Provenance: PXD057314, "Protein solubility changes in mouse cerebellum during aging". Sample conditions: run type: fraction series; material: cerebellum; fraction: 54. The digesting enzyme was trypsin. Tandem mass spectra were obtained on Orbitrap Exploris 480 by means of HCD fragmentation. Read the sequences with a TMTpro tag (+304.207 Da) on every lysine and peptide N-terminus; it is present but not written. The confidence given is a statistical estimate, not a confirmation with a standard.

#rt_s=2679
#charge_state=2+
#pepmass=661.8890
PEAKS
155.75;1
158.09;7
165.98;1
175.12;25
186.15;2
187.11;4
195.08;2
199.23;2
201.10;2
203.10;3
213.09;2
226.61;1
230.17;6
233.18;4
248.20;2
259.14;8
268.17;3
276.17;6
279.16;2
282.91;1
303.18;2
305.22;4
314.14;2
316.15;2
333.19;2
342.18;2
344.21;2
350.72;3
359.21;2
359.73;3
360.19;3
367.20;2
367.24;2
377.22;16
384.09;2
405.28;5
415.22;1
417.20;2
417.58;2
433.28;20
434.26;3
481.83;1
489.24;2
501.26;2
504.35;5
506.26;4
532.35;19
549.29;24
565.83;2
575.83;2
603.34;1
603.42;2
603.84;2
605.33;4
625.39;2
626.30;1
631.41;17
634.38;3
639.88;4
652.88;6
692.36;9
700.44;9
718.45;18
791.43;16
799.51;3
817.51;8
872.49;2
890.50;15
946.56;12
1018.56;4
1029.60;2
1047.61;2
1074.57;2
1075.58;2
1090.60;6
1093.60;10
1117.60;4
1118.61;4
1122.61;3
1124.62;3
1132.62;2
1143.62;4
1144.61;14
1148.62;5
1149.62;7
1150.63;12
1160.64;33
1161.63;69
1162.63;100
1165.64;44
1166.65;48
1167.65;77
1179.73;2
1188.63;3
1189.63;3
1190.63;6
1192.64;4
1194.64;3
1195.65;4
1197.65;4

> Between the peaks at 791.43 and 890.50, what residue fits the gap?
The gap equals 99.07 and corresponds to valine (V), which has a residue mass of 99.07.

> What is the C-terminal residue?
That is arginine (R).

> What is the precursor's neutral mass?
First m/z − 1.00728, then × 2: 1321.763 Da.

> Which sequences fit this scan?
QVVSVETTR
ID confidence: 99%
Not ruled out: -

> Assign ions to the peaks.
y1-NH3 158.09; y1 175.12; y2-NH3 259.14; y2 276.17; tag ion 305.22; internal SVE 316.15; y3-H2O 359.21; y3-NH3 360.19; y3 377.22; a1 405.28; internal VSVE 415.22; internal SVET 417.20; b1 433.28; y4-NH3 489.24; a2 504.35; y4 506.26; b2 532.35; a3 603.42; y5 605.33; b3 631.41; precursor-H2O++ 652.88; y6 692.36; b4-H2O 700.44; b4 718.45; y7 791.43; b5-H2O 799.51; b5 817.51; y8-H2O 872.49; y8 890.50; b6 946.56; b7-H2O 1029.60; b7 1047.61

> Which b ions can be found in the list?
b1, b2, b3, b4, b5, b6 and b7.

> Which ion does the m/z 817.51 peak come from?
mz=817.51; ion=b5; description=the first 5 residues (QVVSV), charge 1+